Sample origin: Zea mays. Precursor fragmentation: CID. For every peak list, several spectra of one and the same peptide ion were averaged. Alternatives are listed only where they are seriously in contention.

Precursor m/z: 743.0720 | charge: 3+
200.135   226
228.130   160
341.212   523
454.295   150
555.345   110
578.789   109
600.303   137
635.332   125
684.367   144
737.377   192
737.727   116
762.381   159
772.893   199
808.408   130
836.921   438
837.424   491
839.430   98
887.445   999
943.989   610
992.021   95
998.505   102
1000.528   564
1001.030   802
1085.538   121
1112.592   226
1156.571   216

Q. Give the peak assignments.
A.
y6 762.38
y8 998.51
y9 1085.54
y10 1156.57
y10 2+ 578.79
y11 2+ 635.33
y13 2+ 737.38
y14 2+ 772.89
y15 2+ 808.41
y16 2+ 836.92
y17 2+ 887.45
y18 2+ 943.99
y19 2+ 1000.53
b2 228.13
b3 341.21
b4 454.30
b5 555.35
y19-NH3 2+ 992.02
a2 200.14
y16 2+ iso1 837.42
y19 2+ iso1 1001.03

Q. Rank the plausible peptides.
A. NILITGAAGFIASHVTNC(cam)LVR
Confidence in the match: 99%